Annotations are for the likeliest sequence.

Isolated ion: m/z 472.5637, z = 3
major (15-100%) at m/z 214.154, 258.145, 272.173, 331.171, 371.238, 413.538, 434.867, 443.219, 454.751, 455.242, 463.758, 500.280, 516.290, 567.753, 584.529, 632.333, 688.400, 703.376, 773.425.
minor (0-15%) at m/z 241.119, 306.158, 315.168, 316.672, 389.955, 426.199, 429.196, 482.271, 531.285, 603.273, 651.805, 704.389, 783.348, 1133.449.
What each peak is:
m/z 306.158: y(2) +MR
m/z 443.219: y(3) +H
m/z 567.753: y(8)++
m/z 603.273: y(9)++ +A
m/z 651.805: y(10)++ +P
m/z 434.867: y(10)+++
ID: IPASK(lac)M(ox)QEHMR
Match probability: 0.40

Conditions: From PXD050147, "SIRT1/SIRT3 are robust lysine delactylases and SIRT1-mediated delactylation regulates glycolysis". Sample organism: Homo sapiens. Sample conditions: strain: HepG2; material: cells; health: hepatoblastoma; genotype: SIRT1 knockout; extract: lysine lactylation peptide enrichment (pan anti-Kla). The protease here was trypsin. Run on Q Exactive HF, fragmented with HCD.